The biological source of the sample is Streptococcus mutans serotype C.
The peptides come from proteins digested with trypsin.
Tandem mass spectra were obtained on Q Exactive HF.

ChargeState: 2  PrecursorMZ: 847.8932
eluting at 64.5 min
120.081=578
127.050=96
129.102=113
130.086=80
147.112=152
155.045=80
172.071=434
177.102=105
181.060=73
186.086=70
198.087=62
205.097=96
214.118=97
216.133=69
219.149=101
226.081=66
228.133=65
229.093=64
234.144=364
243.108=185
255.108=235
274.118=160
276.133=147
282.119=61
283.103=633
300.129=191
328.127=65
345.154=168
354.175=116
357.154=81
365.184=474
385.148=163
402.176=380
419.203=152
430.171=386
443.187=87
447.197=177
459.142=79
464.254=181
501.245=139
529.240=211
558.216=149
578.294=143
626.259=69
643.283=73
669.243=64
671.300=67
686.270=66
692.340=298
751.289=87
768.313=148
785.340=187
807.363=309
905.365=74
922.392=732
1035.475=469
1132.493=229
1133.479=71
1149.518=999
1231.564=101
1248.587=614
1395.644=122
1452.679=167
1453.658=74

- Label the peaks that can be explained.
  y1 +K at 147.112; y2 +S at 234.144; y3 +M at 365.184; y4 +V at 464.254; y5 +N at 578.294; y6 +N at 692.340; y7 +D at 807.363; y8 +D at 922.392; y9 +L at 1035.475; y10 +N at 1149.518; y11 +V at 1248.587; y12 +F at 1395.644; y13 +G at 1452.679; b2 +GN at 172.071; b3 +A at 243.108; b4 +G at 300.129; b5 +F at 447.197; y1-H2O at 129.102; y1-NH3 at 130.086; y2-H2O at 216.133; y8-NH3 at 905.365; y10-NH3 at 1132.493; y11-NH3 at 1231.564; b2-NH3 at 155.045; b3-NH3 at 226.081; b4-H2O at 282.119; b4-NH3 at 283.103; b5-NH3 at 430.171; b6-NH3 at 529.240; b7-NH3 at 643.283; a5 at 419.203; int. GF-CO at 177.102; int. NA at 186.086; int. GF at 205.097; int. VN at 214.118; int. NL at 228.133; int. NN at 229.093; int. AGF at 276.133; int. DNNV at 443.187; int. DDNN at 459.142; imm(F) at 120.081

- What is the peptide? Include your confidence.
  GNAGFVNLDDNNVMSK
Confidence: confident, 99%